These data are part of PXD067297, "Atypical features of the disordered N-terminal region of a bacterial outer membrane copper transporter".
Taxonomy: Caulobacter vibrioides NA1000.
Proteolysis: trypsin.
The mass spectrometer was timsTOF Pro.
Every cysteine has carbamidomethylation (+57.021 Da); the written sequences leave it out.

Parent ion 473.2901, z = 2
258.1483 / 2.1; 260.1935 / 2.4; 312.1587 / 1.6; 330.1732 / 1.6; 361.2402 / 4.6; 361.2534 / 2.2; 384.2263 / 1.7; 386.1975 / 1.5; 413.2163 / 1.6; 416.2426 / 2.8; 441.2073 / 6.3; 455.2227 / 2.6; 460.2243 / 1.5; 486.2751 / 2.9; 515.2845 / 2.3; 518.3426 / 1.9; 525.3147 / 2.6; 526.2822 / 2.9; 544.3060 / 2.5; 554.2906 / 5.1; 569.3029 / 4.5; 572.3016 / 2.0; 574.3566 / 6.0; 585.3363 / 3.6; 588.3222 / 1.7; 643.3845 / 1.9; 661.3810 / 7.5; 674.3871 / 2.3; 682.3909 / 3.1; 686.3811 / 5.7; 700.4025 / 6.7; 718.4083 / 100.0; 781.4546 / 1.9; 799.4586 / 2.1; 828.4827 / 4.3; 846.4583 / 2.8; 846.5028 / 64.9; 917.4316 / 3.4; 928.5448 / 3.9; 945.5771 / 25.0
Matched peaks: 260.1935 (y2 +LK), 361.2402 (y3 +T), 574.3566 (y6 +GGV), 661.3810 (y7 +S), 718.4083 (y8 +G), 846.5028 (y9 +K), 486.2751 (b6), 585.3363 (b7 +V), 686.3811 (b8 +T), 799.4586 (b9 +L), 643.3845 (y7-H2O), 700.4025 (y8-H2O), 828.4827 (y9-H2O), 781.4546 (b9-H2O), 945.5771 (precursor)
Sequences that fit:
1. VKGSGGVTLK (secure)
Molecular formula: C41H76N12O13
Calculated mass: 944.5655 Da
Share of listed intensity explained: 78%
Bond coverage: 8 of 9
Species: Caulobacter vibrioides
Precursor neutral mass: 944.566 Da